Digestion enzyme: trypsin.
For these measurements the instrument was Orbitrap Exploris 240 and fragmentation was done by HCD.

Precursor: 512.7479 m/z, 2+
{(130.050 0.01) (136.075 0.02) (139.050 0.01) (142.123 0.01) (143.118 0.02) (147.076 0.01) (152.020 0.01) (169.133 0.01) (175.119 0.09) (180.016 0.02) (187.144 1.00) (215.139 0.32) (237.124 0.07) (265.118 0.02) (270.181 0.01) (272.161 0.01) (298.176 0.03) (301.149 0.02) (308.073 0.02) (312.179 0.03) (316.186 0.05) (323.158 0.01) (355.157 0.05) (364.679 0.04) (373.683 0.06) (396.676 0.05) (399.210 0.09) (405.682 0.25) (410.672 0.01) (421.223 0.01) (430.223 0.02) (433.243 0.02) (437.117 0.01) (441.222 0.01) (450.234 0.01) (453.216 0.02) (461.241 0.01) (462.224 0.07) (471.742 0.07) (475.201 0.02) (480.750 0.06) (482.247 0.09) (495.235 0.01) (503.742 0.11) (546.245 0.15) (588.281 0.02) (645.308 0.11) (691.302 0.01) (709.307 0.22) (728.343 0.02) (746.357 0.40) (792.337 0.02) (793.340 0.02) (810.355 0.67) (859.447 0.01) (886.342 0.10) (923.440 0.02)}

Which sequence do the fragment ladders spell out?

The precursor at m/z 512.7479 with charge 2+ has a neutral mass of 1023.481 Da.

y-ion series, C-terminus onward, starting at 19.018 (water plus a proton):
y1 175.119: +156.101 = R
y2 312.179: +137.060 = H
y3 399.210: +87.031 = S
y4 546.245: +147.035 = M(+15.99)
y5 709.307: +163.062 = Y
y6 810.355: +101.048 = T
y7 923.440: +113.085 = L/I
The gap from the last y ion to the whole peptide (MH+) is 101.05, which corresponds to T

In the b series, reading runs from the N-terminus and begins at a proton (1.007):
b2 215.139: +214.132 = tentatively L/I + T, order unknown
b3 316.186: +101.047 = T

We match the spectrum to TLTYM(+15.99)SHR, calculated mass 1023.481 Da. The masses do not tell L from I, so that choice is not read from the ladders.

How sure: almost certain, 99%
Annotation:
m/z 136.075: Y immonium
m/z 175.119: y1
m/z 187.144: a2
m/z 215.139: b2
m/z 237.124: internal TY-CO
m/z 265.118: internal TY
m/z 298.176: b3-H2O
m/z 312.179: y2
m/z 316.186: b3
m/z 323.158: y5-CH4SO++
m/z 355.157: y5++
m/z 373.683: y6-CH4SO++
m/z 396.676: y6-H2O++
m/z 399.210: y3
m/z 405.682: y6++
m/z 430.223: y7-CH4SO++
m/z 453.216: y7-H2O++
m/z 461.241: b4-H2O
m/z 462.224: y7++
m/z 480.750: precursor-CH4SO++
m/z 482.247: y4-CH4SO
m/z 503.742: precursor-H2O++
m/z 546.245: y4
m/z 645.308: y5-CH4SO
m/z 691.302: y5-H2O
m/z 709.307: y5
m/z 746.357: y6-CH4SO
m/z 810.355: y6
m/z 859.447: y7-CH4SO
m/z 923.440: y7